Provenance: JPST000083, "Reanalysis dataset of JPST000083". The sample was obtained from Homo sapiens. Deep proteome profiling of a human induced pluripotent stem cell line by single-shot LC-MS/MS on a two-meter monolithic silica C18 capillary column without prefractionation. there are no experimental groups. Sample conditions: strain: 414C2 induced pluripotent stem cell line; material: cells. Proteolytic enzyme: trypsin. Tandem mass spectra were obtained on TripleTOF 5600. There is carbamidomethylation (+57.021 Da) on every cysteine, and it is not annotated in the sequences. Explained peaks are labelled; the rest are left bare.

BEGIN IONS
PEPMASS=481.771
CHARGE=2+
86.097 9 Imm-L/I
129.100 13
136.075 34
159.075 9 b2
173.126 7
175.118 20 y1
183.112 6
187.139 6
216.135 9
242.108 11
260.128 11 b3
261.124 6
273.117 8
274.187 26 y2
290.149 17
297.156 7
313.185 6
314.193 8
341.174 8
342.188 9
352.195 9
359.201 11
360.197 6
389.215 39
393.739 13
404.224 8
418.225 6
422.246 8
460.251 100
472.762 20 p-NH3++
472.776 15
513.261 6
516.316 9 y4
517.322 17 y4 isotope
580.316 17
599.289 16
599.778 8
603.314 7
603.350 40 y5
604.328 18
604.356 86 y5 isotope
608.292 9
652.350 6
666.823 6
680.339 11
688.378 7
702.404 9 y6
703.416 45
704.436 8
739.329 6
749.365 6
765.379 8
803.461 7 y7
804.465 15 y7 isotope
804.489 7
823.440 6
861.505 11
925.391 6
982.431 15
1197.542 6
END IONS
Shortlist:
#1 TGTVSLEVR selected as M+1, strong
#2 TGTASGKGKR, very weak
Calculated mass: 960.5240 Da; Bond coverage: 6 of 8; Order not fixed by the main ion series: T1-G2, L6-E7